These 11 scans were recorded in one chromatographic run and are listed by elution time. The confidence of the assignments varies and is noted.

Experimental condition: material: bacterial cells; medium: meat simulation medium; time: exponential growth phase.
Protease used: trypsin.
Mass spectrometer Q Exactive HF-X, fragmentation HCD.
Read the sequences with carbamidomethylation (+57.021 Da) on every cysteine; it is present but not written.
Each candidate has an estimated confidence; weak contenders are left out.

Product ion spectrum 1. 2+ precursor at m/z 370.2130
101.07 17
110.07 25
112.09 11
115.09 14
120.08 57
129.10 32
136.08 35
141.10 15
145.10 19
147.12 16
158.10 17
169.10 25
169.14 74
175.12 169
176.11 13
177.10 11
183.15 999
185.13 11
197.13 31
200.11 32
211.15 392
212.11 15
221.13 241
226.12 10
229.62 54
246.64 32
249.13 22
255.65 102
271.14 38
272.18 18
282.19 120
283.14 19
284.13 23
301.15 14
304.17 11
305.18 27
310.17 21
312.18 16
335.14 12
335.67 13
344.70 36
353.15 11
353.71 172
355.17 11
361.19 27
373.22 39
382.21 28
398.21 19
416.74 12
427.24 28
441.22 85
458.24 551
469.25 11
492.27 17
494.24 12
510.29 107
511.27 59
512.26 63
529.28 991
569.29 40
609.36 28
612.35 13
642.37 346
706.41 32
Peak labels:
mz,ion
112.09,imm. R-NH3
141.10,int(AP-CO)
158.10,y1-NH3
169.10,int(AP)
175.12,y1
183.15,a2
185.13,int(IA)
211.15,b2
226.12,int(APG)
229.62,y4 2+
282.19,b3
284.13,int(PGE)
304.17,y2
355.17,int(APGE)
361.19,y3
441.22,y4-NH3
458.24,y4
511.27,y5-H2O
512.26,y5-NH3
529.28,y5
642.37,y6
Top hit: PIAPGER, probability 0.99
Theoretical neutral mass: 738.4024 Da; Matched intensity: 72%; Cleavage: one end was not made by the enzyme; Residues the ladder does not order: none

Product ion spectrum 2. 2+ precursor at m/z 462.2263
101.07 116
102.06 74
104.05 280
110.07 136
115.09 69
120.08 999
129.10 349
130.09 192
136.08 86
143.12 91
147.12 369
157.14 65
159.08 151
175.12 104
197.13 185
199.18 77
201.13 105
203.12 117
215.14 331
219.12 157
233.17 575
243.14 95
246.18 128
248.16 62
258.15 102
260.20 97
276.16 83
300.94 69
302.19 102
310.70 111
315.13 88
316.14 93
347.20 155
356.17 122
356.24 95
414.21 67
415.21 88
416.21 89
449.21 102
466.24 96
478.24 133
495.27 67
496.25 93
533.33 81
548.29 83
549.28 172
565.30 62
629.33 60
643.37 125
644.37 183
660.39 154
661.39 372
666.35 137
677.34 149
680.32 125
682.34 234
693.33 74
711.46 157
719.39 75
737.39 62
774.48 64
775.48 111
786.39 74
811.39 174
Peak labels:
mz,ion
102.06,a1
104.05,imm. M
129.10,y1-H2O
130.09,y1-NH3
147.12,y1
215.14,a2
243.14,b2
258.15,y2-H2O
276.16,y2
347.20,y3
356.17,b3-H2O
478.24,y4
680.32,y6
Top hit: ELMAMAEK via the M+1 peak, probability 0.90
Theoretical neutral mass: 921.4300 Da; Matched intensity: 25%; Protein match: Putative motility gene repressor MogR (BTBSAS_40082, A0A1D2LUA1); Protein positions: 27-34; Organism: Brochothrix thermosphacta; Residues the ladder does not order: E1-L2, M3-A4

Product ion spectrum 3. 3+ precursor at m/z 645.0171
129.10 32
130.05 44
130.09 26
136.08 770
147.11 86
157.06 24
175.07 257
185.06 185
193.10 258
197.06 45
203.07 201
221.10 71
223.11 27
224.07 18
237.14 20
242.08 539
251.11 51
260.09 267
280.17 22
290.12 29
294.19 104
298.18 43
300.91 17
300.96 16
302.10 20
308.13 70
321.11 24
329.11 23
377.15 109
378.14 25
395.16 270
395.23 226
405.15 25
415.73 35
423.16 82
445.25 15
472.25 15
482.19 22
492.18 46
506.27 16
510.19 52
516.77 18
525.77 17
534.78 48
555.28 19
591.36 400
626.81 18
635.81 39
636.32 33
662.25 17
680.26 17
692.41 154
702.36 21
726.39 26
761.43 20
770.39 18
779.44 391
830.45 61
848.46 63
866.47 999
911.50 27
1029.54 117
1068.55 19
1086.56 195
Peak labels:
mz,ion
129.10,y1-H2O
130.09,y1-NH3
136.08,imm. Y
147.11,y1
157.06,int(SS-H2O)
175.07,int(SS)
185.06,int(DS-H2O)
193.10,int(GY-CO)
203.07,int(DS)
221.10,int(GY)
223.11,int(YS-CO)
242.08,int(DSG-H2O)
251.11,int(YS)
260.09,int(DSG)
280.17,int(TPV-H2O)
290.12,int(SGY-H2O)
294.19,y2
298.18,int(TPV)
308.13,int(SGY)
395.16,int(SGYS)
395.23,y3
423.16,int(DSGY)
445.25,int(PVTF)
506.27,y9-H2O 2+
534.78,y10-H2O 2+
591.36,y5
635.81,y12-H2O 2+
692.41,y6
761.43,y7-H2O
779.44,y7
848.46,y8-H2O
866.47,y8
1029.54,y9
1068.55,y10-H2O
1086.56,y10
Top hit: ALAFLKDSGYSSTPVTFK via the M+1 peak, probability 0.99
Theoretical neutral mass: 1931.0040 Da; Matched intensity: 88%; Protein match: NrdH-redoxin (BTBSAS_210026, A0A1D2L9A2); Protein positions: 40-57; Organism: Brochothrix thermosphacta; Residues the ladder does not order: A1-S8, P14-V15

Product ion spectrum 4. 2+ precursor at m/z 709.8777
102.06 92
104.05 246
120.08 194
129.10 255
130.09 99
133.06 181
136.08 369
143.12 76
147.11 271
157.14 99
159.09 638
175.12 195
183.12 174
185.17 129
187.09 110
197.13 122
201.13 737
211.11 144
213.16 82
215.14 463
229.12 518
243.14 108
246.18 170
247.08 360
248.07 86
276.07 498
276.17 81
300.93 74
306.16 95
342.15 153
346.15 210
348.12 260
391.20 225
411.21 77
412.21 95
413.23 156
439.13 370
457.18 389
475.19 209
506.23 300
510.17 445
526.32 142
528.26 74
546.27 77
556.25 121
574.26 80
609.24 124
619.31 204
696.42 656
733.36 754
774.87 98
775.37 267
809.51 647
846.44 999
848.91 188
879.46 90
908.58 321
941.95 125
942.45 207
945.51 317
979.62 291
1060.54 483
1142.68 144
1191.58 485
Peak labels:
mz,ion
136.08,imm. Y
175.12,y1
248.07,a2
276.07,b2
276.17,y2
413.23,y3
439.13,b3
510.17,b4
526.32,y4
609.24,b5
696.42,y6
809.51,y7
908.58,y8
979.62,y9
1142.68,y10
Top hit: DCYAVLGIIHTR via the M+1 peak, probability 0.99
Theoretical neutral mass: 1416.7184 Da; Matched intensity: 28%; Protein match: GTP pyrophosphokinase (rsh, A0A1D2KV69); Protein positions: 277-288; Organism: Brochothrix thermosphacta; Residues the ladder does not order: D1-C2, G7-I8

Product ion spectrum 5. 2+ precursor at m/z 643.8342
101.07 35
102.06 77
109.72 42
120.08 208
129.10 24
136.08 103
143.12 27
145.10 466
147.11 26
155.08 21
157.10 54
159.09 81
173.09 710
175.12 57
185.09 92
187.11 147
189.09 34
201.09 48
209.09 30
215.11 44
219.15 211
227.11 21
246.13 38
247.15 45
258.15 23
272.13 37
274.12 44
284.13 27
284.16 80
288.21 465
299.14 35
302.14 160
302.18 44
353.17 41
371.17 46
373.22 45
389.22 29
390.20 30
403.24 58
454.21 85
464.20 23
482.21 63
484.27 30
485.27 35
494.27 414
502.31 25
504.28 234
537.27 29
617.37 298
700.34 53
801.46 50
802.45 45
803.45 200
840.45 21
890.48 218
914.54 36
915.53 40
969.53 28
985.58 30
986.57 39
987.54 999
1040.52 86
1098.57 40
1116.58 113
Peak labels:
mz,ion
102.06,imm. E
120.08,imm. F
129.10,y1-H2O
147.11,y1
219.15,a2
247.15,b2
258.15,y2-H2O
390.20,y3
537.27,y4
1040.52,y9
Top hit: FVGN(deam)AFIFNEK, probability 0.35 or something unlisted, probability 0.65

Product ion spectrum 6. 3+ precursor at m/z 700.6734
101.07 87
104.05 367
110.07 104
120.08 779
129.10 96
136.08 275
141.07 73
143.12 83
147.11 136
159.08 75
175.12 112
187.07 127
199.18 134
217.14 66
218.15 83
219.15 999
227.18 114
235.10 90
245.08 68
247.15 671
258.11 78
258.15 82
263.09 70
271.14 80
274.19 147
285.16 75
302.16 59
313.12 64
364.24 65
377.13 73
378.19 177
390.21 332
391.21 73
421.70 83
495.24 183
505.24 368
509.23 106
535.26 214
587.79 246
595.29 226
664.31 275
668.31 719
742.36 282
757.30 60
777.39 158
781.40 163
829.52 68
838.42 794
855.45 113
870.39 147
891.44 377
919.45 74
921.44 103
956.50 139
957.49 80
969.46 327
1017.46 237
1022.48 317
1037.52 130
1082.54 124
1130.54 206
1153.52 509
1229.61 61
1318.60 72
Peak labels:
mz,ion
101.07,imm. Q
104.05,imm. M
110.07,imm. H
120.08,imm. F
136.08,imm. Y
159.08,a2
175.12,y1
187.07,b2
258.11,b3
302.16,int(LMG)
390.21,y3
505.24,y4
509.23,b9 2+
668.31,y5
757.30,b7
781.40,y6
838.42,y7
870.39,b8
921.44,y15 2+
969.46,y8
1017.46,b9
1082.54,y9
1130.54,b10
1229.61,y10
1318.60,b12
Top hit: ADAM(ox)SQHLFLMGLYDTNR via the M+1 peak, probability 0.95
Theoretical neutral mass: 2097.9612 Da; Matched intensity: 46%; Residues the ladder does not order: A1-D2, M4-H7, T16-N17

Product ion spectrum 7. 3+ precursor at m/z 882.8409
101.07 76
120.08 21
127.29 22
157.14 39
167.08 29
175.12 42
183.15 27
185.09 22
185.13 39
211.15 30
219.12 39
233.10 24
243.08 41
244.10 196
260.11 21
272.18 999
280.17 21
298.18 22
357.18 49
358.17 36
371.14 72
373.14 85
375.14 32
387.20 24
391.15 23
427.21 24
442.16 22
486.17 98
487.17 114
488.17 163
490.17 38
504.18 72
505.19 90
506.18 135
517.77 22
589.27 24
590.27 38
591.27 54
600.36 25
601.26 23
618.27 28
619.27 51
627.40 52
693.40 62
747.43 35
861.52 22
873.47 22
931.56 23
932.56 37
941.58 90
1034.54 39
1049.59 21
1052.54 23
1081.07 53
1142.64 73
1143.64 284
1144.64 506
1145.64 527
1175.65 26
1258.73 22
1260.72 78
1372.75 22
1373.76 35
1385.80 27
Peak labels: none
Top hit: unidentified

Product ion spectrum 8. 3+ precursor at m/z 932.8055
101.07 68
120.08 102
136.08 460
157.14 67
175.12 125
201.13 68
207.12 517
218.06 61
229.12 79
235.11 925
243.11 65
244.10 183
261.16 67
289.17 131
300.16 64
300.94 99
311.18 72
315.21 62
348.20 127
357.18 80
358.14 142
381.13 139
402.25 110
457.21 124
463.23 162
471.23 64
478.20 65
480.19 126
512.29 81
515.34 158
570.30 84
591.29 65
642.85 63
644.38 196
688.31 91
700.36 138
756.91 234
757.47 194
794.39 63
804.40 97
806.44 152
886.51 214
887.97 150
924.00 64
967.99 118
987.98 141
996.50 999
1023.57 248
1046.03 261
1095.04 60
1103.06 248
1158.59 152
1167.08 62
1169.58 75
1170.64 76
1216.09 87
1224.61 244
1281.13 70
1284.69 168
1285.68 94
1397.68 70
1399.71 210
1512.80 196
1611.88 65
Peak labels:
mz,ion
101.07,imm. Q
120.08,imm. F
136.08,imm. Y
175.12,y1
201.13,int(ID-CO)
207.12,a2
218.06,int(GC)
229.12,int(ID)
235.11,b2
243.11,int(QN)
244.10,int(DQ)
289.17,y2
300.16,int(AID)
348.20,b3
357.18,int(IDQ)
358.14,int(DQN)
381.13,int(GCY)
402.25,y3
457.21,int(DQNV)
463.23,b4
471.23,int(IDQN)
512.29,y8 2+
515.34,y4
591.29,b5
642.85,y10 2+
644.38,y5
688.31,b6-NH3
700.36,y11 2+
756.91,y12 2+
757.47,y6
804.40,b7
806.44,y13 2+
886.51,y7
887.97,y14 2+
967.99,y15 2+
987.98,y16-NH3 2+
996.50,y16 2+
1023.57,y8
1046.03,y17 2+
1103.06,y18 2+
1158.59,y19-NH3 2+
1167.08,y19 2+
1170.64,y9
1216.09,y20-NH3 2+
1224.61,y20 2+
1281.13,y21 2+
1284.69,y10
1399.71,y11
1512.80,y12
1611.88,y13
Top hit: YAIDQNVGCYVIDNFHEIELLNR via the M+1 peak, probability 0.99
Theoretical neutral mass: 2794.3385 Da; Matched intensity: 89%; Protein match: Diaminopimelate decarboxylase (lysA, A0A1D2KJ48); Protein positions: 119-141; Organism: Brochothrix thermosphacta; Residues the ladder does not order: Y1-A2

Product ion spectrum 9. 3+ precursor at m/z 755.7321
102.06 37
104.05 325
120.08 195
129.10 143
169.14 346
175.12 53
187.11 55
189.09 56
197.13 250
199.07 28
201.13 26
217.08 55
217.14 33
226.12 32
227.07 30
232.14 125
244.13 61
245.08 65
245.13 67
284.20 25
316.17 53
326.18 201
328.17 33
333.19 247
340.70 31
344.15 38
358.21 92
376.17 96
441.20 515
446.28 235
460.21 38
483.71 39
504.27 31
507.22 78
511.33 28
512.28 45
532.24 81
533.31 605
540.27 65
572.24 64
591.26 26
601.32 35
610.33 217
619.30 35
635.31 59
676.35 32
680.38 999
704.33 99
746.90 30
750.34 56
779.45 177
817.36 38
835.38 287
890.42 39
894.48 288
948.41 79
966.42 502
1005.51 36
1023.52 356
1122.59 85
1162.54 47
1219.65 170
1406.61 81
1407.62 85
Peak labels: none
Top hit: no reliable match

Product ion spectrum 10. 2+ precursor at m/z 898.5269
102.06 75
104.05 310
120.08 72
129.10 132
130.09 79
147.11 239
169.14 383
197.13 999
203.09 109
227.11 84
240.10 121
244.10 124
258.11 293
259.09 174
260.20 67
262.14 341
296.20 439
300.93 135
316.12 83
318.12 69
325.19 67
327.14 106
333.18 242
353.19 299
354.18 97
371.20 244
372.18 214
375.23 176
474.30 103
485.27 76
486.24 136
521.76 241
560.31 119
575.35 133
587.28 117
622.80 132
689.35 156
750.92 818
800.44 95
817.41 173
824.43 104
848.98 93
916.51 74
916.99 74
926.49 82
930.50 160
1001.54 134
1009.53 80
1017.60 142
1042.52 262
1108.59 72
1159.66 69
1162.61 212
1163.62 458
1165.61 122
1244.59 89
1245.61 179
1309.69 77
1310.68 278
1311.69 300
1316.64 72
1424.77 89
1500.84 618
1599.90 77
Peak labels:
mz,ion
102.06,imm. E
129.10,y1-H2O
130.09,y1-NH3
147.11,y1
169.14,a2
197.13,b2
262.14,y2
296.20,b3
375.23,y3
474.30,y4
575.35,y5
750.92,y14 2+
848.98,y16 2+
1009.53,b10
1017.60,y9
1500.84,y14
1599.90,y15
Top hit: VPVPTGS(fo)LTELVTVLDK, probability 0.60 or VPVPT(fo)GSLTELVTVLDK, probability 0.25 or something unlisted, probability 0.15
The peaks do not settle the modification site.

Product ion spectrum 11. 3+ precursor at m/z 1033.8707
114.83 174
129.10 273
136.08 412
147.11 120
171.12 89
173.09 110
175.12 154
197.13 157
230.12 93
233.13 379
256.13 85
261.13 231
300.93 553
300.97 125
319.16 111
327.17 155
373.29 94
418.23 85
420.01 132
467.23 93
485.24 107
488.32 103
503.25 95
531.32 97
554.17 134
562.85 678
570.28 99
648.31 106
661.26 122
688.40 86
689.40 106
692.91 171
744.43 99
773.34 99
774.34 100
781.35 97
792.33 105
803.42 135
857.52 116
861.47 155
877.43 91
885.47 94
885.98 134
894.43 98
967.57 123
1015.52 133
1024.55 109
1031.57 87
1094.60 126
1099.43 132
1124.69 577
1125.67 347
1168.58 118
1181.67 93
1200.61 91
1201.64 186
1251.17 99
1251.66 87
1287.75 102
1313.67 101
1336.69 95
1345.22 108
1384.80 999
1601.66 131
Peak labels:
mz,ion
129.10,y1-H2O
136.08,imm. Y
147.11,y1
171.12,int(GL)
173.09,b2
230.12,int(ASA)
233.13,int(PY-CO)
256.13,b3-H2O
261.13,int(PY)
319.16,y3
327.17,b4-H2O
418.23,y4
485.24,b6-H2O
503.25,b6
531.32,y5
562.85,y11 2+
648.31,b7-H2O
692.91,y13 2+
744.43,y7
781.35,b8
857.52,y8
894.43,b9
1124.69,y11
1287.75,y12
1384.80,y13
Top hit: TATASAYDLYEDDNALPYPGLLNVIVDGK via the M+1 peak, probability 0.85 or something unlisted, probability 0.15
Theoretical neutral mass: 3097.5132 Da; Matched intensity: 51%; Protein match: ASCH domain-containing protein (BTBSAS_40109, A0A1D2KMH0); Protein positions: 49-77; Organism: Brochothrix thermosphacta; Residues the ladder does not order: T1-A2, T3-A6, Y7-D8, Y10-L16, P19-L21, N23-V24, D27-G28